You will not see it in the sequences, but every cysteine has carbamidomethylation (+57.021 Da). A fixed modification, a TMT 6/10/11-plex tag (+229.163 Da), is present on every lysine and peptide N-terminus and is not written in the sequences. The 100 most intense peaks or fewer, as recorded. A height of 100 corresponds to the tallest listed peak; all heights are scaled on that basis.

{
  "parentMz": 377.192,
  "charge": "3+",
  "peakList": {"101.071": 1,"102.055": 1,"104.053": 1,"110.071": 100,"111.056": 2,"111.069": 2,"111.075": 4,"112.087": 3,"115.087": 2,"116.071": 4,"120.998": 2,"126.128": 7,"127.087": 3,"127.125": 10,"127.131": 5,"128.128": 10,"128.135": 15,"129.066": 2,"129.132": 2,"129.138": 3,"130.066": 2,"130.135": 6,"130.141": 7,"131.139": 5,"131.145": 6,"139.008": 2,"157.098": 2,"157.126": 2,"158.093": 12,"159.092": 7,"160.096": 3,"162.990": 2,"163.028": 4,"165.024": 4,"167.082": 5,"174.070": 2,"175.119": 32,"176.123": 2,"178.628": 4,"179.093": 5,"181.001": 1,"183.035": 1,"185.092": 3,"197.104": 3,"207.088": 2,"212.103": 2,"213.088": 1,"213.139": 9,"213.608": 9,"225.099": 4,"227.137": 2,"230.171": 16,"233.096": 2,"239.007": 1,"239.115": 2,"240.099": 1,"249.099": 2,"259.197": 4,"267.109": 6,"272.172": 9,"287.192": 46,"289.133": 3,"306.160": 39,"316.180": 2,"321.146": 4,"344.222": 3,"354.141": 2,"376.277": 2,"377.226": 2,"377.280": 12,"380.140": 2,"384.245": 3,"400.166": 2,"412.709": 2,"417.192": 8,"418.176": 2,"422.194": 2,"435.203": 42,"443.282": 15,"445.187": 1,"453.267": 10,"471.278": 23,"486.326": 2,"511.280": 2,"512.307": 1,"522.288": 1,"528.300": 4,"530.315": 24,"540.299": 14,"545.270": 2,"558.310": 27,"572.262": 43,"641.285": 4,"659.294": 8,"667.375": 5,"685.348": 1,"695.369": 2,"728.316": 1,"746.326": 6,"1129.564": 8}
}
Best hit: GPSSHEMR (prob. 99%)
Formula: C43[13C]4H77N14[15N]O15S | Bond coverage: 7 of 7 | Taxon: Homo sapiens | Observed mass: 1128.554 Da
Fragment assignments: imm E at 102.055, imm M at 104.053, imm H at 110.071, imm H M+1 at 111.075, imm R-NH3 at 112.087, reporter ion at 126.128, reporter ion at 127.125, reporter ion at 127.131, reporter ion at 128.128, reporter ion at 128.135, reporter ion at 129.132, reporter ion at 129.138, reporter ion at 130.135, reporter ion at 130.141, reporter ion at 131.139, reporter ion at 131.145, internal PS-CO at 157.098, y1-NH3 at 158.093, internal PS-H2O at 167.082, y1 at 175.119, y1 M+1 at 176.123, internal PS at 185.092, internal SH-CO at 197.104, internal SH-H2O at 207.088, internal SH at 225.099, cleaved tag at 230.171, internal HE-CO at 239.115, internal HE-H2O at 249.099, a1 at 259.197, internal HE at 267.109, b1 at 287.192, y2-NH3 at 289.133, y2 at 306.160, y5-H2O 2+ at 321.146, internal SHE at 354.141, b2 at 384.245, b6 2+ at 412.709, y3-H2O at 417.192, y3-NH3 at 418.176, y7 2+ at 422.194, y3 at 435.203, a3 at 443.282, b3-H2O at 453.267, b3 at 471.278, a4 at 530.315, b4-H2O at 540.299, b4 at 558.310, y4 at 572.262, y5-H2O at 641.285, y5 at 659.294, a5 at 667.375, b5 at 695.369, y6-H2O at 728.316, y6 at 746.326, p at 1129.564

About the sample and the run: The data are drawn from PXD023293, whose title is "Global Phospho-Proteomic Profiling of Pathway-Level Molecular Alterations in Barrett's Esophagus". The origin of the sample is Homo sapiens. The peptides come from proteins digested with trypsin. The instrument was Q Exactive HF-X. These are deconvoluted peaks, so an ion of higher charge, the precursor included, can appear at its 1+ m/z.